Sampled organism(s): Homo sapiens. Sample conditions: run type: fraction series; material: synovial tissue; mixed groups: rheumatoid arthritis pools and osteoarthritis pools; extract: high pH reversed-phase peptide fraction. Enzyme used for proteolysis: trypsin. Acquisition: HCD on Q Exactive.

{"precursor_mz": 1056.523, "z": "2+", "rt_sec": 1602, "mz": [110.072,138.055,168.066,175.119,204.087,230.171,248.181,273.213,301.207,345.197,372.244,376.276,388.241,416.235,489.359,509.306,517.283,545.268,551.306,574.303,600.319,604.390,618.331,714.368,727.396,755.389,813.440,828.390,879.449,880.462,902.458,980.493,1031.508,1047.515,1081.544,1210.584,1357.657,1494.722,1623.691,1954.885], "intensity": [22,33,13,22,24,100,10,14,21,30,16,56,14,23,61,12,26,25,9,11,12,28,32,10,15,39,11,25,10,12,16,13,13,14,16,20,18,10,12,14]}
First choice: (+229.16)-DATTHFETTC(+57.02)DDIK(+229.16)
Estimated probability: 99%
Alternatives: -
Elemental formula: C84[13C]8H144N20[15N]2O32S; Intensity explained: 68%; Cleavages seen: 12 of 13; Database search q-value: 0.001; Protein match: Rab GDP dissociation inhibitor beta (GDI2, P50395); Residues the ladder does not order: C10-D11
Peak labels: {"immonium H": 110.072, "tag ion": 230.171, "b1": 345.197, "y1": 376.276, "a2": 388.241, "b2": 416.235, "y2": 489.359, "b3": 517.283, "b4-18": 600.319, "y3": 604.390, "b4": 618.331, "a5": 727.396, "b5": 755.389, "y5": 879.449, "b6": 902.458, "y6": 980.493, "b7": 1031.508, "prec-18^2": 1047.515, "y7": 1081.544, "y8": 1210.584, "y9": 1357.657, "y10": 1494.722, "b12": 1623.691}